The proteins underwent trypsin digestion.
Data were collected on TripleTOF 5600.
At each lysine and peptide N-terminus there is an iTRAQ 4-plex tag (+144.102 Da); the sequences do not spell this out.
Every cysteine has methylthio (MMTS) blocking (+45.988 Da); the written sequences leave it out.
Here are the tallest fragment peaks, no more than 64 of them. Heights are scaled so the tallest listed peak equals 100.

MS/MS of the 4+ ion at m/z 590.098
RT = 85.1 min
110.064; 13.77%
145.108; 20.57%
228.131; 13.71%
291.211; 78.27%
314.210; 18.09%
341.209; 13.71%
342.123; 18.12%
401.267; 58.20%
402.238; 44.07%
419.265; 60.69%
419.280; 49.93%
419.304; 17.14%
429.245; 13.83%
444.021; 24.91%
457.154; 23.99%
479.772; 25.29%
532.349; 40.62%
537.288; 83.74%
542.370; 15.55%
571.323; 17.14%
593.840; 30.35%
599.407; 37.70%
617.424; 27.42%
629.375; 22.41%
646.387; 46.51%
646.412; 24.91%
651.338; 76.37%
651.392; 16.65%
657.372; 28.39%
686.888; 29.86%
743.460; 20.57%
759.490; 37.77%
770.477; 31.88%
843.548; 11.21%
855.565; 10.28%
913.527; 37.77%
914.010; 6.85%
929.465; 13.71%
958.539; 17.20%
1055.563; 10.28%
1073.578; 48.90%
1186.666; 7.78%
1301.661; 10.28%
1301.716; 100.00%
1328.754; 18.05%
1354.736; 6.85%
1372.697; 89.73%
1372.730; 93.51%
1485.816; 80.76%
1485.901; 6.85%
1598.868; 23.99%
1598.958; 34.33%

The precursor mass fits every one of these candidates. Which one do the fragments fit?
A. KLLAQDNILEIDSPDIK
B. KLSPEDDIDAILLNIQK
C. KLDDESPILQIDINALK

B. The b and y ion matches total 2 for A, 18 for B and 5 for C.

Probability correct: 0.99
Fragment ions: 291.211 = y1; 419.280 = y2; 532.349 = y3; 646.412 = y4; 759.490 = y5; 617.424 = b3; 958.539 = b6; 479.772 = b6^2; 1073.578 = b7; 537.288 = b7^2; 1186.666 = b8; 593.840 = b8^2; 1301.661 = b9; 651.338 = b9^2; 1372.730 = b10; 1485.816 = b11; 1598.868 = b12; 913.527 = b14^2; 401.267 = y2-18; 629.375 = y4-17; 599.407 = b3-18; 1055.563 = b7-18; 1354.736 = b10-18